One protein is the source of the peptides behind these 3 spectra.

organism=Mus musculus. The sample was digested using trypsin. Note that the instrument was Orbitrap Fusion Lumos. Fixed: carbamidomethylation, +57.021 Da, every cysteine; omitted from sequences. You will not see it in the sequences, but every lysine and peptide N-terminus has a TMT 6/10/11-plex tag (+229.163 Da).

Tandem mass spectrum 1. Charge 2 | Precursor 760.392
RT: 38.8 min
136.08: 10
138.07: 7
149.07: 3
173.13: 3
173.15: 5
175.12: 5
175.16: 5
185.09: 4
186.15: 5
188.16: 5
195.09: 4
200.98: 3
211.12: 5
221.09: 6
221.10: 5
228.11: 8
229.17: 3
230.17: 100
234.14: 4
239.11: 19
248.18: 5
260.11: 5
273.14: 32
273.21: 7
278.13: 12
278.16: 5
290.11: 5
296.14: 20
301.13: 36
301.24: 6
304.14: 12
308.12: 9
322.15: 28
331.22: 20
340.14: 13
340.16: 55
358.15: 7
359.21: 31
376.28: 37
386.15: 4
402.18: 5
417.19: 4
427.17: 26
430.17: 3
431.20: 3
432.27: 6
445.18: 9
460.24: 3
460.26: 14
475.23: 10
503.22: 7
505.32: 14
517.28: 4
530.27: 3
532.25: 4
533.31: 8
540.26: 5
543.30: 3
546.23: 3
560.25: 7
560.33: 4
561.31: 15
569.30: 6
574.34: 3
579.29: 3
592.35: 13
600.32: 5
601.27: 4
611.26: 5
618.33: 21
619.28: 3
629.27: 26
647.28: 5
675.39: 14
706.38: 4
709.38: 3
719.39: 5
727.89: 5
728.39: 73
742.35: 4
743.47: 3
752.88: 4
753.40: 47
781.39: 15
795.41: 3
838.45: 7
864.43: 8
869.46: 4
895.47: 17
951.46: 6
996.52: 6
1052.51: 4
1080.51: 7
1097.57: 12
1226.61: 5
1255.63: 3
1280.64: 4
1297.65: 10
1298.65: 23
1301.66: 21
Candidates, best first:
1. ETTGYM[Oxidation]SEK	firm
Matched peaks:
ion	m/z
imm Y	136.08
whole tag	230.17
a1	331.22
b1	359.21
y1	376.28
a2	432.27
b2	460.26
y2	505.32
a3	533.31
b3-H2O	543.30
b3	561.31
y3-H2O	574.34
y3	592.35
b4-H2O	600.32
b4	618.33
y4-CH4SO	675.39
precursor-CH4SO^2	728.39
a5	753.40
b5	781.39
y5-CH4SO	838.45
b6-CH4SO	864.43
y6-CH4SO	895.47
b7-CH4SO	951.46
y7-CH4SO	996.52
b8-CH4SO	1080.51
y8-CH4SO	1097.57

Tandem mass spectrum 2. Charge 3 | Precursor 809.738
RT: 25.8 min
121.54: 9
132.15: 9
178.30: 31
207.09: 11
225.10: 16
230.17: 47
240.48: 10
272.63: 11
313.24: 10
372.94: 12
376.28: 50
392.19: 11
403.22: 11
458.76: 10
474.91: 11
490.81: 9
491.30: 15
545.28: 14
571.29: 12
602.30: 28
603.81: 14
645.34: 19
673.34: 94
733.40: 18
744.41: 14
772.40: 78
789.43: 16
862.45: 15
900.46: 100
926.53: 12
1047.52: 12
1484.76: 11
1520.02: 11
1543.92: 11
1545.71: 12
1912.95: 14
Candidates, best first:
1. GEEGAVQHSQQGQENQDK	firm
Matched peaks:
ion	m/z
int HS-H2O	207.09
int HS	225.10
whole tag	230.17
y1	376.28
y2	491.30
b3	545.28
b4	602.30
a5	645.34
b5	673.34
y4	733.40
a6	744.41
b6	772.40
y5	862.45
b7	900.46
y7	1047.52

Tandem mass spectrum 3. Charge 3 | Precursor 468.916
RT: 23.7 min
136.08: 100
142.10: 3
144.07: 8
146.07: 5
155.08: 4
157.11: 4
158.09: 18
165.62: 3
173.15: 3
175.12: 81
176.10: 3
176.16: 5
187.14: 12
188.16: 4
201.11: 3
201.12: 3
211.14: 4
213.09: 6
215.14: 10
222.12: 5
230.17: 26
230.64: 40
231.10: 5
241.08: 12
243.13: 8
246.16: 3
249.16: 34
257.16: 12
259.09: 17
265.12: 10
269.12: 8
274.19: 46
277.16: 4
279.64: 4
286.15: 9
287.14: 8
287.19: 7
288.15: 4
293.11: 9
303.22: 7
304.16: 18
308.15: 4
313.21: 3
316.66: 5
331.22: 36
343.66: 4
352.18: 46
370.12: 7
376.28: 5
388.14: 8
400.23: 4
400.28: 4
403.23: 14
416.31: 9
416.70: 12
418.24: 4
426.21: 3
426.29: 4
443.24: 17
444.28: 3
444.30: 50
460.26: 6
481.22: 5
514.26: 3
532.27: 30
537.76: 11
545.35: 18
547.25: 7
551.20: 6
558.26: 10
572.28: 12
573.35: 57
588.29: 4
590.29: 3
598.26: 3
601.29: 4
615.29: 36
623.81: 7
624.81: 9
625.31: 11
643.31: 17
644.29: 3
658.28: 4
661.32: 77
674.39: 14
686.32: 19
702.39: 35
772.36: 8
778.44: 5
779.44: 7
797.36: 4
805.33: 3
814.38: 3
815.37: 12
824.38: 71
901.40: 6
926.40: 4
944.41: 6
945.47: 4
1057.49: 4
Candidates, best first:
1. TLEEAGDRER	firm
Matched peaks:
ion	m/z
y1-H2O	157.11
y1-NH3	158.09
y1	175.12
int LE-CO	215.14
y3-NH3^2	222.12
whole tag	230.17
y3^2	230.64
int EE-CO	231.10
int EE-H2O	241.08
int LE	243.13
int EE	259.09
y4-NH3^2	279.64
y2-H2O	286.15
y2-NH3	287.14
y4^2	288.15
a1	303.22
y2	304.16
y5-NH3^2	308.15
y5^2	316.66
b1	331.22
y6-NH3^2	343.66
y6^2	352.18
a2	416.31
y7^2	416.70
b2-H2O	426.29
y3-NH3	443.24
b2	444.30
y3	460.26
y8^2	481.22
y9^2	537.76
a3	545.35
y4-NH3	558.26
b3	573.35
y5-NH3	615.29
a4	674.39
y6-NH3	686.32
b4	702.39
y7-H2O	814.38
y7-NH3	815.37
y8-NH3	944.41
b7	945.47
y9-NH3	1057.49

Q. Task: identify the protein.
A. AHNAK nucleoprotein 2 (Ahnak2, A0A7N9VR94).